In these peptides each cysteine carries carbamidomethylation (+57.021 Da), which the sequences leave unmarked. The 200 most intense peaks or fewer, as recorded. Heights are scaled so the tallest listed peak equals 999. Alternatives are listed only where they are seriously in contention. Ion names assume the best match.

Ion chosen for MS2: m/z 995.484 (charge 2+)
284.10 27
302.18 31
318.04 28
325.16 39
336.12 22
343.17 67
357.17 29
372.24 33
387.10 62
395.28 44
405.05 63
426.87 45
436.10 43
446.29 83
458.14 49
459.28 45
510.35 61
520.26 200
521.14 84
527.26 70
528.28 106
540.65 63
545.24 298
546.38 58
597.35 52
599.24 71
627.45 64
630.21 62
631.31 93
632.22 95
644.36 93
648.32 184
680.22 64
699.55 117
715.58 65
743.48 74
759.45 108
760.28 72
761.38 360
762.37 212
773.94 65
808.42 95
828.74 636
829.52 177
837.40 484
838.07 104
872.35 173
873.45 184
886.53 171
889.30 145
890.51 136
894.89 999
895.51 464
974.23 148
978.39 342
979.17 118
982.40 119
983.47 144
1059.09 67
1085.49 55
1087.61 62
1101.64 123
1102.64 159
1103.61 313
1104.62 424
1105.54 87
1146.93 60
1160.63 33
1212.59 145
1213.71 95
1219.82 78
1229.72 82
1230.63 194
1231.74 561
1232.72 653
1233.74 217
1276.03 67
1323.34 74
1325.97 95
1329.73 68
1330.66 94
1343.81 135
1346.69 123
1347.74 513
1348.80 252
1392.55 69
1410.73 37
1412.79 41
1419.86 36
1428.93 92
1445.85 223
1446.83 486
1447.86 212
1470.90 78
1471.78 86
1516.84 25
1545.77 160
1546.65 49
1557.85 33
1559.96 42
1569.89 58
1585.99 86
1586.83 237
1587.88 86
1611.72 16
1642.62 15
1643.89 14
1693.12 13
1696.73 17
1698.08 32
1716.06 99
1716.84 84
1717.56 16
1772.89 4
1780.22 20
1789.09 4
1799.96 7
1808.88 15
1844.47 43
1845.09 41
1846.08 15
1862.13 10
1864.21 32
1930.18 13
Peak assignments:
- 520.26: y4
- 648.32: y5 +Q
- 761.38: y6 +L
- 1103.61: y9 +LTQ
- 1231.74: y10 +K
- 1346.69: y11 +D
- 1445.85: y12 +V
- 837.40: y14++ +QV
- 894.89: y15++ +D
- 318.04: b3 +SDD
- 446.29: b4 +Q
- 545.24: b5 +V
- 644.36: b6 +V
- 759.45: b7 +D
- 1101.64: b10 +KLT
- 1229.72: b11 +Q
- 1470.90: b13 +LQ
- 630.21: y5-H2O
- 631.31: y5-NH3
- 743.48: y6-H2O
- 872.35: y7-NH3
- 1085.49: y9-H2O
- 1329.73: y11-NH3
- 527.26: b5-H2O
- 528.28: b5-NH3
- 983.47: b9-NH3
- 1212.59: b11-NH3
- 1557.85: a14
- 521.14: y4 M+1
- 546.38: b5 M+1
- 762.37: y6 M+1
- 1471.78: b13 M+1
Ranked matches:
1) SDDQVVDKLTQLQDEEK 0.99
Modified residues: none
Molecular formula: C82H136N22O35
Monoisotopic mass: 1988.9538 Da
Explained intensity: 37%
Backbone bonds with an ion: 11 of 16
Organism: Staphylococcus aureus
Order taken from the database: S1-D2, L9-T10, D14-K17

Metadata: Sampled organism(s): Staphylococcus aureus subsp. aureus str. Newman. Sample conditions: strain: Newman; material: cells; medium: chemically defined medium without methionine; treatment: methionine addition after methionine deprivation; dose: 10 mM methionine. The enzyme used for digestion was trypsin. Expect fragment mass errors of up to 0.5 m/z.